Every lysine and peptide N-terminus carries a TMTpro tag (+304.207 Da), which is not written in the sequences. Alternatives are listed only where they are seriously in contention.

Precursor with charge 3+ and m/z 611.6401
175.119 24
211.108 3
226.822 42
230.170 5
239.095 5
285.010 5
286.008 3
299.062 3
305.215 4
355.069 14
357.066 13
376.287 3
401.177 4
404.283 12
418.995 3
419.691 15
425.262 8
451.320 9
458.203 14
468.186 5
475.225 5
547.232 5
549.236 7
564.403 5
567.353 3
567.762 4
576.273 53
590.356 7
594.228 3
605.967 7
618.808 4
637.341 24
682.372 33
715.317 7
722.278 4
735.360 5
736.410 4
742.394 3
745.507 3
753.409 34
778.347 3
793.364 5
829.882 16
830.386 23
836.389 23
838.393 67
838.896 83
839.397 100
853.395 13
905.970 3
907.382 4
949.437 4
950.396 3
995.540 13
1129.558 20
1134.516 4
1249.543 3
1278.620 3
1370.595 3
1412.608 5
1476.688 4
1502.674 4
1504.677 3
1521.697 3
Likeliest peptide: VYDALEVQNGNER and a sodium ion in place of a proton (+21.982 Da), position not fixed by the fragments [high, 90%]
Assigned peaks: [(175.119, "y1"), (419.691, "y7^2"), (576.273, "y10^2"), (715.317, "y12^2"), (404.283, "b1"), (567.353, "b2"), (682.372, "b3"), (753.409, "b4"), (995.540, "b6"), (594.228, "y5-NH3"), (722.278, "y6-NH3"), (950.396, "y8-NH3"), (1134.516, "y10-NH3"), (567.762, "y10-NH3^2"), (1249.543, "y11-NH3"), (1412.608, "y12-NH3"), (376.287, "a1"), (605.967, "prec-NH3^3"), (305.215, "tag ion")]

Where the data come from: Digestion of the proteins employed trypsin. The spectra were recorded on Orbitrap Fusion Lumos.